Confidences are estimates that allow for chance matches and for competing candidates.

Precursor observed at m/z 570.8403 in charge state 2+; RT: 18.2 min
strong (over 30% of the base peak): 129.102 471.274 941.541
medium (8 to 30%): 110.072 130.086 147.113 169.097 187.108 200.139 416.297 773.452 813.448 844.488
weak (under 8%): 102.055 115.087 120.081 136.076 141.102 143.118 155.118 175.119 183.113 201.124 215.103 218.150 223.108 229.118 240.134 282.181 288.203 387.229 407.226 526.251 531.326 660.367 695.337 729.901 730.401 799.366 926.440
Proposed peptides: no reliable match
Neutral mass: 1139.666 Da

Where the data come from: Organisms in this study: Homo sapiens and Mycobacterium tuberculosis H37Rv. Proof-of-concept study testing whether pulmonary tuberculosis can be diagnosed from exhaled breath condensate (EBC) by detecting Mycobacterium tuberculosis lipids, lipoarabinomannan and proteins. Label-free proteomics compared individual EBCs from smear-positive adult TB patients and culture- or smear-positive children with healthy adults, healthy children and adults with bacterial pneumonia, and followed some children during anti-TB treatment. Conditions of this sample: material: exhaled breath condensate; extract: total protein, trypsin digest. Digested with trypsin. Recorded on Q Exactive HF-X.